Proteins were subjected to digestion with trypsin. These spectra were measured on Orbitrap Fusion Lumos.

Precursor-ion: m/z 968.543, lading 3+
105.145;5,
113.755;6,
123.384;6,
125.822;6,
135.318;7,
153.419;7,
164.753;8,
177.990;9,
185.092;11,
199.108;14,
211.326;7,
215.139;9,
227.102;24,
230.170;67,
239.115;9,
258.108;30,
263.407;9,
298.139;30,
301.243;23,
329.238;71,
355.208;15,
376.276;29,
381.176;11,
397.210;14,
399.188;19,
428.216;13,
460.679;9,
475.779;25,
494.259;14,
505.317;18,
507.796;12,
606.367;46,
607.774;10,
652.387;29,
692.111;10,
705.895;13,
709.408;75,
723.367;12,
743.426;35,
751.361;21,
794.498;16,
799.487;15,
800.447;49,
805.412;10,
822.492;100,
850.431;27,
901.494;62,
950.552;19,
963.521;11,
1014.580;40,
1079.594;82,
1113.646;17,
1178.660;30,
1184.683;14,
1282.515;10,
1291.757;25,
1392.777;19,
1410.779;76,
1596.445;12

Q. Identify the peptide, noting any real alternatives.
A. (+229.16)-VPPEGLQEVLTTPEAVLTGHTEK(+229.16)
Confidence in the match: 0.99
Lower-ranked matches: nothing close

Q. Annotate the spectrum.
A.
199.108,int(TP)
215.139,int(LT)
227.102,int(PE)
230.170,whole tag
239.115,int(HT)
258.108,int(QE)
298.139,int(PEA)
301.243,a1
329.238,b1
376.276,y1
381.176,int(PPEG)
397.210,int(PEGL)
399.188,int(TPEA)
428.216,int(EGLQ)
494.259,int(PPEGL)
505.317,y2
507.796,y7++
606.367,y3
652.387,b4
705.895,y11++
709.408,b5
743.426,y4
794.498,a6
800.447,y5
822.492,b6
901.494,y6
950.552,b7
1014.580,y7
1079.594,b8
1113.646,y8
1178.660,b9
1184.683,y9
1291.757,b10
1410.779,y11

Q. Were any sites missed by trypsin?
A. The peptide contains none.